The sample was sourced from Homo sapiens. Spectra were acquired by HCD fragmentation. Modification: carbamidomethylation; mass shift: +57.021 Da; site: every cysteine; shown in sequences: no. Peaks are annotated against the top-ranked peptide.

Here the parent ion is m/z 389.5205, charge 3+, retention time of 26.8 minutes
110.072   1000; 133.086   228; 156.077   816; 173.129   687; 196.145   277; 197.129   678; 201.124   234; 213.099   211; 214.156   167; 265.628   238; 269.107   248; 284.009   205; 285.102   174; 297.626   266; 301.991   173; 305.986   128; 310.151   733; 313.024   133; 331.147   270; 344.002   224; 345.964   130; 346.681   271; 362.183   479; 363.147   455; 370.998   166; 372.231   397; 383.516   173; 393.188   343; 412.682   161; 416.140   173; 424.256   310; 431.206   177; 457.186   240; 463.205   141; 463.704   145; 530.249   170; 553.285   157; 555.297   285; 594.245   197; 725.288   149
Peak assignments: 110.072 = immonium H | 156.077 = y1 | 310.151 = y3 | 173.129 = int. TV-CO | 363.147 = y6 2+ | 393.188 = y4-CH4SO | 424.256 = b4-H2O | 555.297 = b5-H2O | 346.681 = b6-H2O 2+ | 331.147 = y6-CH4SO 2+ | 297.626 = y5 2+ | 269.107 = int. MH | 457.186 = y4 | 265.628 = y5-CH4SO 2+ | 201.124 = int. TV | 213.099 = y2 | 594.245 = y5 | 431.206 = y8-CH4SO 2+ | 285.102 = int. HM(+15.99) | 416.140 = int. MHM(+15.99) | 383.516 = precursor-H2O 3+ | 530.249 = y5-CH4SO | 214.156 = a2 | 412.682 = y7 2+ | 725.288 = y6 | 463.704 = y8 2+ isotope | 463.205 = y8 2+
Best match: QLTVMHM(+15.99)PGH (prob. 0.99)
Modifications: oxidation on M7 | Calculated monoisotopic mass: 1165.5372 Da | Precursor mass error: +2.1 ppm | Share of listed intensity explained: 71% | Taxon: Homo sapiens | Order taken from the database: Q1-L2